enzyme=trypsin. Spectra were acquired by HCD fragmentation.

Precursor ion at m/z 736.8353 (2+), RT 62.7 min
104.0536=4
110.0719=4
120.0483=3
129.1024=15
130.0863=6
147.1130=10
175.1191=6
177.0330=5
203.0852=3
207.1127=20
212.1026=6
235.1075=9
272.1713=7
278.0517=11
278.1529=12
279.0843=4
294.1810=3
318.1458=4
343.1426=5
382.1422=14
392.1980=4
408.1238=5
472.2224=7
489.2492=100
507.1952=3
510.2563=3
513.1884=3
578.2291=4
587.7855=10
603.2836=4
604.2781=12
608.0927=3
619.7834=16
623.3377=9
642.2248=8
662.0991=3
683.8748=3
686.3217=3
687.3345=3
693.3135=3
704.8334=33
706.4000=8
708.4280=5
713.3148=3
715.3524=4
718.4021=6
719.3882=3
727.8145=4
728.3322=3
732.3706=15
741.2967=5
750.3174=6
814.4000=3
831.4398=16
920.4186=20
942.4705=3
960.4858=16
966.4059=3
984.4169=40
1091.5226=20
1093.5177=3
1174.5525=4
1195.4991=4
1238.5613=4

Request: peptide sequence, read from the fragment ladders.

Given a precursor m/z of 736.8353 and a charge of 2+, the neutral mass equals 1471.656 Da.

From a start of water plus a proton (19.018), the y ions read from the C-terminal end:
y1 147.1130: +128.0952 = K
y2 278.1529: +131.0399 = M
y3 392.1980: +114.0451 = N
y4 489.2492: +97.0512 = P
y5 604.2781: +115.0289 = D
y6 732.3706: +128.0925 = K
y7 831.4398: +99.0692 = V
y8 960.4858: +129.0460 = E
y9 1091.5226: +131.0368 = M
y10 1238.5613: +147.0387 = M(+15.99)
Subtracting the last y ion from MH+: 234.10 = possibly A + Y, or F + S, or H + P

b ions: N-terminus first, starting mass one proton (1.007):
b2 235.1075: +234.1002 = possibly A + Y, or F + S, or H + P
b3 382.1422: +147.0347 = M(+15.99)
b4 513.1884: +131.0462 = M
b5 642.2248: +129.0364 = E
b6 741.2967: +99.0719 = V
b8 984.4169: +243.1202 = possibly D + K, or G + W, or R + S
b10 1195.4991: +211.0822 = possibly N + P
From the last b ion to the whole peptide (MH+, less water): 259.15 = possibly K + M

Result: [gap 234.1002]M(ox)MEVKDPNMK, incomplete where a mass is shown.

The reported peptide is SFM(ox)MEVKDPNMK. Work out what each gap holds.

234.1002 Da is SF, whose residues add up to 234.100.
Whole peptide: calculated 1471.651 Da, measured 1471.656.

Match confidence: 99%
Identified fragments: y1 +K at 147.1130, y2 +M at 278.1529, y3 +N at 392.1980, y4 +P at 489.2492, y5 +D at 604.2781, y6 +K at 732.3706, y7 +V at 831.4398, y8 +E at 960.4858, y9 +M at 1091.5226, y10 +M(ox) at 1238.5613, y10²⁺ at 619.7834, y11²⁺ +F at 693.3135, b2 +SF at 235.1075, b3 +M(ox) at 382.1422, b4 +M at 513.1884, b5 +E at 642.2248, b6 +V at 741.2967, b8 +KD at 984.4169, b10 +PN at 1195.4991, y1-H2O at 129.1024, y1-NH3 at 130.0863, y4-NH3 at 472.2224, y6-NH3 at 715.3524, y8-H2O at 942.4705, y10-CH4SO at 1174.5525, y10-CH4SO²⁺ at 587.7855, b3-CH4SO at 318.1458, b5-CH4SO at 578.2291, b8-CH4SO at 920.4186, b8-H2O at 966.4059, a2 at 207.1127, precursor-CH4SO²⁺ at 704.8334, PN internal at 212.1026, M(ox)M internal at 279.0843, PNM internal at 343.1426, M(ox)ME internal at 408.1238, M(ox)MEV internal at 507.1952, Imm-M at 104.0536